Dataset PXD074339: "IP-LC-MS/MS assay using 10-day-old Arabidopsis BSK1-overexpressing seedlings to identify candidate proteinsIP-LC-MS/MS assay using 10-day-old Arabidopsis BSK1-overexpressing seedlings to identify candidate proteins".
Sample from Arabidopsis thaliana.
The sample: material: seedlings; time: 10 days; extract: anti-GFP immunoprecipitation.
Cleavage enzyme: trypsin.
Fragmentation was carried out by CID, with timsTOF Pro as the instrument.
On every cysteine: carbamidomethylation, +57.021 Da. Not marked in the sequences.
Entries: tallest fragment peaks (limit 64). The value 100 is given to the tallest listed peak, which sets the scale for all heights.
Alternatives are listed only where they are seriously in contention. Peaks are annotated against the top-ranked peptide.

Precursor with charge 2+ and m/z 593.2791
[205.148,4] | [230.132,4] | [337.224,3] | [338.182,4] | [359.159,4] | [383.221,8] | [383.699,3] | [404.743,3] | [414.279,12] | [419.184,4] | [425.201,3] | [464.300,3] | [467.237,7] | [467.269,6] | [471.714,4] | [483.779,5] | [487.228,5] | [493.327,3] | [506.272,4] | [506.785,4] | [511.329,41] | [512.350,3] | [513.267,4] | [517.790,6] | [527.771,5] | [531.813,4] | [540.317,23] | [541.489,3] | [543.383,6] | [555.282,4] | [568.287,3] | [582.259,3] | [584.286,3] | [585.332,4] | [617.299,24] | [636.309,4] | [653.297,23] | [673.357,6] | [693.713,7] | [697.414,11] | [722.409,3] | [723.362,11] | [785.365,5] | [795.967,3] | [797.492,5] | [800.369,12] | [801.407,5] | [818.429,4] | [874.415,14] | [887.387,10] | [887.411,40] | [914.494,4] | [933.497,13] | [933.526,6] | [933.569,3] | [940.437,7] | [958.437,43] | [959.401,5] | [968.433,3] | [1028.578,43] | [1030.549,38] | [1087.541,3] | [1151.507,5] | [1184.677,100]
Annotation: 338.18 [y2], 582.26 [y4], 584.29 [precursor-H2O^2+], 653.30 [y5], 800.37 [y6], 940.44 [y8-H2O], 958.44 [y8]
Possible identities:
1. NLASFADEYR	0.90
Chemical formula: C52H76N14O18
Monoisotopic mass: 1184.5462 Da
Share of listed intensity explained: 14%
Bonds covered: 5 of 9
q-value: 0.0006
Neutral mass: 1184.544 Da
Residues the ladder does not order: N1-L2, A3-S4, D7-E8, Y9-R10